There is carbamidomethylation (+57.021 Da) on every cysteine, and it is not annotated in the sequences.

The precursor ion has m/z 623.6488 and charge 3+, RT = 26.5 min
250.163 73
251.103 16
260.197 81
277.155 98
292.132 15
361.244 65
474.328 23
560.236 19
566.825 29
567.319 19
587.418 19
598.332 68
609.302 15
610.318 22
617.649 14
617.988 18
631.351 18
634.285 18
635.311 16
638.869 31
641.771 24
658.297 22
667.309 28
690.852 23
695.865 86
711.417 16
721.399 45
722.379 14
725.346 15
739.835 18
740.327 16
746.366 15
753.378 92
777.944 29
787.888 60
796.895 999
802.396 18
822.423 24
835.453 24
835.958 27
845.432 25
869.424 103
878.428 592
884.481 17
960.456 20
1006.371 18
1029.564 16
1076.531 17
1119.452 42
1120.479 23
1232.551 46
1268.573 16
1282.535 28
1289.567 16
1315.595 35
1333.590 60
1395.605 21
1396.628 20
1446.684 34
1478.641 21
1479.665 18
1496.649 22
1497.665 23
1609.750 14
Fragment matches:
ion	m/z
y2+ +IK	260.20
y3+ +T	361.24
y4+ +L	474.33
y5+ +L	587.42
y9++	566.83
y10++ +E	631.35
y11++ +E	695.87
y12++ +D	753.38
y13++ +S	796.90
y14++ +Y	878.43
b2+ +IY	277.16
b10+	1282.54
b10++	641.77
b11+ +L	1395.61
b13+ +LT	1609.75
y13-H2O++	787.89
y14-H2O++	869.42
precursor-H2O+++	617.65
YS internal	251.10
precursor-H2O+++ isotope	617.99
Call: IYSDEEMREELLTIK [medium] / IYSDEEMREELITIK [very low]

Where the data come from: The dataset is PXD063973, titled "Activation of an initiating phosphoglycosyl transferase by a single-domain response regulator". Sample origin: Myxococcus xanthus DK 1622. Sample details: strain: DK1622 background; material: cells. Proteins were proteolysed with trypsin. How were the spectra acquired? On Orbitrap Exploris 480, using HCD.